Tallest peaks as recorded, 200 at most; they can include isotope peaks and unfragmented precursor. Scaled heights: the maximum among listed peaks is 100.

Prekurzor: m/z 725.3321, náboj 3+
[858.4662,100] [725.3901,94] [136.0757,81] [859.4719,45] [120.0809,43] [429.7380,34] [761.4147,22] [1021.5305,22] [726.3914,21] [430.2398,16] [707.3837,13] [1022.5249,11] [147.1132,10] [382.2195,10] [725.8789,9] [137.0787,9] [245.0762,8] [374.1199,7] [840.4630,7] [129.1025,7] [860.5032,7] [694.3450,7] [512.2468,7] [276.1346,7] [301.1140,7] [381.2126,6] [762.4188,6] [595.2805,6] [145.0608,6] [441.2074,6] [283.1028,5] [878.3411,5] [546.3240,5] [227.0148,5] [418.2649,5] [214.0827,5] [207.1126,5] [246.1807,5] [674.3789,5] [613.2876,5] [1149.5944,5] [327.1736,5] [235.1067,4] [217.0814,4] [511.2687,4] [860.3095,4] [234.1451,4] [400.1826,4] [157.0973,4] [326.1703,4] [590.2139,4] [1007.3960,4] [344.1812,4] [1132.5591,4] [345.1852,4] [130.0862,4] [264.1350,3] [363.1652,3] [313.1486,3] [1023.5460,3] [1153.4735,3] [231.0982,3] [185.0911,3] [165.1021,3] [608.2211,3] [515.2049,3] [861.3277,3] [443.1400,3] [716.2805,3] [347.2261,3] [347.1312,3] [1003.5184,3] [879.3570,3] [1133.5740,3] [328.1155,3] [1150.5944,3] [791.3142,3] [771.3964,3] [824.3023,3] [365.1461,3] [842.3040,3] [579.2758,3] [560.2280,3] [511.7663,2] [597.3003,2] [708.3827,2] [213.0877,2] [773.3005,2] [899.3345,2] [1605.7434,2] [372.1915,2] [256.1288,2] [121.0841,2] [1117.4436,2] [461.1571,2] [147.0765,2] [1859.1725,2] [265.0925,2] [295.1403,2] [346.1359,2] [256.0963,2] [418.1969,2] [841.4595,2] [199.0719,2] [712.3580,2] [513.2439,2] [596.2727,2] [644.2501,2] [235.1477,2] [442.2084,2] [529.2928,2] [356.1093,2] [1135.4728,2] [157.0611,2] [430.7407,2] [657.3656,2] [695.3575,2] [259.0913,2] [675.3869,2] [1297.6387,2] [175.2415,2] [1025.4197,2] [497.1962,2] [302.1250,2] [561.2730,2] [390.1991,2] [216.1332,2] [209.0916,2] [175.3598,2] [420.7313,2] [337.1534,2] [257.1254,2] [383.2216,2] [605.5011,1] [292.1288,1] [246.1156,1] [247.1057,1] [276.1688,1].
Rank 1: GSSSVDEESFQYPSQQATVK
Confidence: near certain
Other contenders: none found
PTMs: none; Molecular formula: C92H140N24O37; Monoisotopic mass: 2172.9811 Da; Share of listed intensity explained: 66%; Backbone bonds with an ion: 14 of 19; From protein: HMG domain-containing protein 4 (HMGXB4, Q9UGU5); Protein positions: 202-221; Protein's organism: Homo sapiens
Peak labels: y8 = 858.4662, immonium Y = 136.0757, y8 13C = 859.4719, immonium F = 120.0809, y8²⁺ = 429.7380, y7 = 761.4147, y9 = 1021.5305, y8²⁺ 13C = 430.2398, y9 13C = 1022.5249, y1 = 147.1132, immonium Y 13C = 137.0787, int. DE = 245.0762, int. DEE = 374.1199, y8-H2O = 840.4630, y1-H2O = 129.1025, int. PSQQA = 512.2468, int. FQ = 276.1346, b4-H2O = 301.1140, y7²⁺ = 381.2126, y7 13C = 762.4188, b2 = 145.0608, int. PSQQ = 441.2074, b9 = 878.3411, y5 = 546.3240, y4 = 418.2649, b3-H2O = 214.0827, int. SF-CO = 207.1126, y2 = 246.1807, y6 = 674.3789, y10 = 1149.5944, int. SF = 235.1067, int. ES = 217.0814, y9²⁺ = 511.2687, b5-H2O = 400.1826, int. PS-CO = 157.0973, b10-H2O = 1007.3960, y10-NH3 = 1132.5591, y1-NH3 = 130.0862, int. QY-CO = 264.1350, int. SFQ = 363.1652, int. PSQ = 313.1486, b11 = 1153.4735, int. EE-CO = 231.0982, int. PS = 185.0911, b6-H2O = 515.2049, y3 = 347.2261, y9-H2O = 1003.5184, y10 13C = 1150.5944, b8 = 791.3142, y9²⁺ 13C = 511.7663, b8-H2O = 773.3005, immonium F 13C = 121.0841, int. PSQ-H2O = 295.1403, b5 = 418.1969, y8-H2O 13C = 841.4595, int. ES-H2O = 199.0719, b7-H2O = 644.2501, int. PSQQ 13C = 442.2084, y5-NH3 = 529.2928, int. DEE-H2O = 356.1093, b11-H2O = 1135.4728, y8²⁺ 13C2 = 430.7407, y6-NH3 = 657.3656, int. EE = 259.0913, y6 13C = 675.3869, b10 = 1025.4197, a5 = 390.1991, y8-H2O²⁺ = 420.7313, int. QQ = 257.1254, int. QY = 292.1288

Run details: Derived from Homo sapiens. Protein cleavage by trypsin. Acquisition: HCD on Orbitrap Exploris 480.